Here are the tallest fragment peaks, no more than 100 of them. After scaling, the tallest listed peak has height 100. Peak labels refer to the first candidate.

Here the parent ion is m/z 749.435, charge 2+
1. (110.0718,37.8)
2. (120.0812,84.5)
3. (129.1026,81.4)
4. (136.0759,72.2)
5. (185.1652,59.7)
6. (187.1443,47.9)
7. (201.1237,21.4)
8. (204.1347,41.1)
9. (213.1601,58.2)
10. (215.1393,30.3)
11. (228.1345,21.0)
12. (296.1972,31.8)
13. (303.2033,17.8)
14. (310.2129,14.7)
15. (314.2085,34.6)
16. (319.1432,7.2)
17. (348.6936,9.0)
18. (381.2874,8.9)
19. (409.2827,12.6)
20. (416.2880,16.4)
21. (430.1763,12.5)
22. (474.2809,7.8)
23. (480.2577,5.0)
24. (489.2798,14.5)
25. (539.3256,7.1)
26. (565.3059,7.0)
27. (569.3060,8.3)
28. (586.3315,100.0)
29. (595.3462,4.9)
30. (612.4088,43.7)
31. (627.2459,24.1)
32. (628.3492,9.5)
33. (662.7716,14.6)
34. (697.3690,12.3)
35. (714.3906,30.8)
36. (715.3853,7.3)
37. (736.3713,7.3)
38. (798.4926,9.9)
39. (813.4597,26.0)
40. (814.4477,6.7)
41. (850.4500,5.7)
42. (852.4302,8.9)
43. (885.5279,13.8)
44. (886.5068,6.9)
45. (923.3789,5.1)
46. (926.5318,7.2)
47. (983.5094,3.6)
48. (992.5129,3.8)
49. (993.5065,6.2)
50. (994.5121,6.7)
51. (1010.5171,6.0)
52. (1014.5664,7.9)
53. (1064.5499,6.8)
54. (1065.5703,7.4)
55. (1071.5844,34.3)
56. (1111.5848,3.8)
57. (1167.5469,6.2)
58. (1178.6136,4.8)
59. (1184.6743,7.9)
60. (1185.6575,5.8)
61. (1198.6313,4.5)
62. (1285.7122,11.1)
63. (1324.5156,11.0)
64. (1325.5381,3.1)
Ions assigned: 129.10 [y1-H2O]; 185.17 [a2]; 213.16 [b2]; 612.41 [y6]; 204.13 [y2]; 314.21 [b3]; 1071.58 [y10]; 296.20 [b3-H2O]; 303.20 [y3]; 416.29 [y4]; 310.21 [internal PVL]; 885.53 [y8]; 409.28 [b4-H2O]; 1285.71 [y12]; 798.49 [y7]; 1014.57 [y9]; 1184.67 [y11]; 595.35 [b6-H2O]
Leading candidate: VLTLGESWPVLVGK
Match probability: 99%
Mods: none; Formula: C71H116N16O19; Share of listed intensity explained: 40%; Protein: Lysine-specific demethylase 3A (Kdm3a, Q6PCM1); Protein positions: 2-15; Neutral mass: 1496.855 Da; Order not shown by the fragments: V1-L2, P9-V10, G13-K14

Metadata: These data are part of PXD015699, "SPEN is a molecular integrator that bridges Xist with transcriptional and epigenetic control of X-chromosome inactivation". The sample comes from Mus musculus. Nuclear extracts from 50 million cells, sonication and Benzonase digestion, overnight GFP-trap magnetic agarose immunoprecipitation, five washes. Recorded for this sample: material: nuclear extract; extract: GFP-trap immunoprecipitate. The enzyme used for digestion was trypsin. Instrument: Q Exactive HF-X, HCD.